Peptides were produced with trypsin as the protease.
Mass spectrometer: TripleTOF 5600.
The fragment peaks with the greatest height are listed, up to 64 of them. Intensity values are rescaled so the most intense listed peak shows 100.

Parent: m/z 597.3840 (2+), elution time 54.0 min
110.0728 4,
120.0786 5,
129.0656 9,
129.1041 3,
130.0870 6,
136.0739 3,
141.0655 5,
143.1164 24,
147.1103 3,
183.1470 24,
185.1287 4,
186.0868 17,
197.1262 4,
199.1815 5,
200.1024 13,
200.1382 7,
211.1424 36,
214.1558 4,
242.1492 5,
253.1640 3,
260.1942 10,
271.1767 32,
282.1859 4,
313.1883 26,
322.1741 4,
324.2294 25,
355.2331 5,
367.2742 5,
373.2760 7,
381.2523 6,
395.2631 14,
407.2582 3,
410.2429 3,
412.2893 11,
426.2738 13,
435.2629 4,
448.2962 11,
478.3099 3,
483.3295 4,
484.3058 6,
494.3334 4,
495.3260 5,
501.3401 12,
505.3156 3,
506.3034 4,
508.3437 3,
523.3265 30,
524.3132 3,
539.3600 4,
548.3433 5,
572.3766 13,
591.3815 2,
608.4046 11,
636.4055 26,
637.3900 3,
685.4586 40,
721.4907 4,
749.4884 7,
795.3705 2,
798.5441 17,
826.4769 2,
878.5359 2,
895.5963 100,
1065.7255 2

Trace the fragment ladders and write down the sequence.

Precursor m/z 597.3840 at 2+ works out to 1192.753 Da neutral mass.

y ions, from the C-terminus, starting at water plus a proton (19.018):
y1 147.1103: +128.0925 = K
y2 260.1942: +113.0839 = L/I
y3 373.2760: +113.0818 = L/I
y4 501.3401: +128.0641 = Q
y5 572.3766: +71.0365 = A
y6 685.4586: +113.0820 = L/I
y7 798.5441: +113.0855 = L/I
y8 895.5963: +97.0522 = P
Delta (MH+ - last y): 298.16 = a stretch that the mass alone does not identify

b ladder, starting at 1.007 for a proton, read from the N-terminus:
b? 129.0656: +128.0583 = possibly Q, or A + G (order not shown)
b? 186.0868: +57.0212 = G

Joining the ladders at b 186.0868 and y 895.5963: 113.08 = L/I

These singly charged ions give only part of the sequence: {128.0583}GLPLLAQLLK. I and L are not distinguished.

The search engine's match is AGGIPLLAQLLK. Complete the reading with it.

The gap of 128.0583 is AG, calculated 128.059.
Calculated mass 1192.754 Da; observed 1192.753 Da.

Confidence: 0.99
Annotation: 129.0656 = b2, 130.0870 = y1-NH3, 147.1103 = y1, 186.0868 = b3, 260.1942 = y2, 313.1883 = int LAQ, 324.2294 = int IPL, 355.2331 = int QLL, 373.2760 = y3, 395.2631 = int PLLA, 448.2962 = y8 2+, 483.3295 = y4-H2O, 484.3058 = y4-NH3, 501.3401 = y4, 523.3265 = int PLLAQ, 572.3766 = y5, 636.4055 = int PLLAQL, 685.4586 = y6, 798.5441 = y7, 895.5963 = y8